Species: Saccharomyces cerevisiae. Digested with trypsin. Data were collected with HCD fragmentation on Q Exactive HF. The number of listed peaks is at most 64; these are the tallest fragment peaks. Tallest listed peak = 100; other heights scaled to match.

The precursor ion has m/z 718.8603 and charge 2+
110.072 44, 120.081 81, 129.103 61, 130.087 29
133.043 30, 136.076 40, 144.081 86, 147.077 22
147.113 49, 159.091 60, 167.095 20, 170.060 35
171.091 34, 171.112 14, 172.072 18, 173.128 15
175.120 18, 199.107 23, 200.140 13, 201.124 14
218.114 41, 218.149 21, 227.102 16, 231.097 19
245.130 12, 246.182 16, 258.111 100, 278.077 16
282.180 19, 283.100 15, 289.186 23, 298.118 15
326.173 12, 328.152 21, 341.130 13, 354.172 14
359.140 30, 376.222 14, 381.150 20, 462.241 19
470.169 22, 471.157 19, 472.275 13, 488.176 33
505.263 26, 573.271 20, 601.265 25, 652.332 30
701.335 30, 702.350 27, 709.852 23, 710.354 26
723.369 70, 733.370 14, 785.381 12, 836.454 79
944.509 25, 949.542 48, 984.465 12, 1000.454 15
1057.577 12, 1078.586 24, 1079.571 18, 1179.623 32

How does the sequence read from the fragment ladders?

The 2+ precursor ion, m/z 718.8603, has neutral mass 1435.706 Da.

y series | from C-terminus | start H2O + H+ (19.018):
y1 147.113: +128.095 = K
y2 218.149: +71.036 = A
y3 289.186: +71.037 = A
y5 505.263: +216.077 = maybe D + T, or E + S; order not shown
y6 652.332: +147.069 = F
y7 723.369: +71.037 = A
y8 836.454: +113.085 = L/I
y9 949.542: +113.088 = L/I
y10 1078.586: +129.044 = E
y11 1179.623: +101.037 = T
Remaining mass between the last y ion and MH+: 257.09 = maybe C(+57.02) + P, or E + Q; order not shown

b ladder, read from the N-terminal end, beginning with a proton (1.007):
b ion 359.140: +358.133 = an unresolved gap
b ion 488.176: +129.036 = E
b ion 601.265: +113.089 = L/I
b ion 785.381: +184.116 = maybe A + L/I; order not shown

Result: <gap 257.09>TELLAF<gap 216.077>AAK, incomplete where a mass is shown. L = Leu or Ile.

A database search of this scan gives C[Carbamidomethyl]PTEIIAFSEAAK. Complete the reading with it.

257.09 Da is C[Carbamidomethyl]P, whose residues add up to 257.083.
216.077 Da is SE, whose residues add up to 216.075.
Whole peptide: calculated 1435.702 Da, measured 1435.706.

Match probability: 0.99
Annotated peaks: 120.081: F immonium, 129.103: y1-H2O, 130.087: y1-NH3, 133.043: a1, 147.113: y1, 171.112: internal PT-CO, 199.107: internal PT, 200.140: y2-H2O, 201.124: y2-NH3, 218.149: y2, 231.097: internal TE, 289.186: y3, 328.152: internal PTE, 341.130: b3-H2O, 359.140: b3, 470.169: b4-H2O, 488.176: b4, 505.263: y5, 573.271: a5, 601.265: b5, 652.332: y6, 709.852: precursor-H2O 2+, 710.354: precursor-NH3 2+, 723.369: y7, 785.381: b7, 836.454: y8, 949.542: y9, 1078.586: y10, 1179.623: y11